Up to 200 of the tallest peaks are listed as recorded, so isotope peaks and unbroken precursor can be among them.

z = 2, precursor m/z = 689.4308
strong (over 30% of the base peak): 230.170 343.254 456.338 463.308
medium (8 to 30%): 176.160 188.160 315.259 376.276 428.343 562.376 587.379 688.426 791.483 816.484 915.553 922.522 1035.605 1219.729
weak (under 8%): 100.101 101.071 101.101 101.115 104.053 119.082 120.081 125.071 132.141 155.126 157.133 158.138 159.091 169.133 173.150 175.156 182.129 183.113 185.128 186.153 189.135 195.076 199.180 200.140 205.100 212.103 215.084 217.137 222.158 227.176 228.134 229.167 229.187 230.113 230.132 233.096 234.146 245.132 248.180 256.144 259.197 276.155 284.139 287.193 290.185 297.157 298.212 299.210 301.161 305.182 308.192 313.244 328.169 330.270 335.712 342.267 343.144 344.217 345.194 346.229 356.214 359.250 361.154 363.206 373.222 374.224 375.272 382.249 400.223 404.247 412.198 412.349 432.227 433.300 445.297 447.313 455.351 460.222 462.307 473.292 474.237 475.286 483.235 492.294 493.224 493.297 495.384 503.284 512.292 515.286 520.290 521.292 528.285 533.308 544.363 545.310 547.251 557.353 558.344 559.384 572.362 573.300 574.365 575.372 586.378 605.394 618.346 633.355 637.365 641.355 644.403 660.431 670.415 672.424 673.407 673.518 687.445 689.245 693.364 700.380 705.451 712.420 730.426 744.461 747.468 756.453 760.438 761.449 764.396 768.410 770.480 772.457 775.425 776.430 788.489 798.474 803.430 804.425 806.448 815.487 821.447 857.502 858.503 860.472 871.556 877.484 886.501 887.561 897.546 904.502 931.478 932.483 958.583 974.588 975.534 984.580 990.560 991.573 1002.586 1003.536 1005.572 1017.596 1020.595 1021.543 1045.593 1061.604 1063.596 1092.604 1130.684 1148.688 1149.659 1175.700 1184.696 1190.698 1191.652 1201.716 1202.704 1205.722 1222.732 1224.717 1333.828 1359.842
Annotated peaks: 230.170 [intact tag]; 343.254 [b1]; 456.338 [b2]; 463.308 [y2]; 315.259 [a1]; 922.522 [y6]; 816.484 [b5]; 376.276 [y1]; 587.379 [b3]; 791.483 [y5]; 562.376 [y3]; 1035.605 [y7]; 915.553 [b6]; 428.343 [a2]; 798.474 [b5-H2O]; 788.489 [a5]; 673.407 [y4-NH3]; 1002.586 [b7]; 670.415 [b4-H2O]; 230.113 [internal TQ]; 559.384 [a3]; 101.071 [imm. Q]; 361.154 [internal MTQ]; 887.561 [a6]; 217.137 [internal IM-CO]; 245.132 [internal IM]; 343.144 [internal MTQ-H2O]; 672.424 [y4-H2O]; 1017.596 [y7-H2O]; 445.297 [y2-H2O]; 460.222 [internal MTQV]; 104.053 [imm. M]; 233.096 [internal MT]; 474.237 [internal IMTQ]; 544.363 [y3-H2O]; 215.084 [internal MT-H2O]; 974.588 [a7]; 212.103 [internal TQ-H2O]; 200.140 [internal QV-CO]; 228.134 [internal QV]; 897.546 [b6-H2O]; 359.250 [y1-NH3]; 984.580 [b7-H2O]; 205.100 [internal MT-CO]
Call: [TMT6plex]-LIMTQVSK[TMT6plex]
Probability correct: 99%
Modified residues: a TMT 6/10/11-plex tag on the N-terminus and a TMT 6/10/11-plex tag on K8
Theoretical neutral mass: 1376.8467 Da
Precursor mass error: +0.2 ppm
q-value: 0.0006
From protein: Glypican-3 (GPC3, P51654)
Organism: Homo sapiens
Measured neutral mass: 1376.847 Da
Order taken from the database: T4-Q5

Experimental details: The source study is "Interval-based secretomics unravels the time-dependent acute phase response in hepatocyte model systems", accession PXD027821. This one is from Homo sapiens. Experimental condition: material: secretome (cell culture supernatant). The protease used was trypsin. MS used: Q Exactive.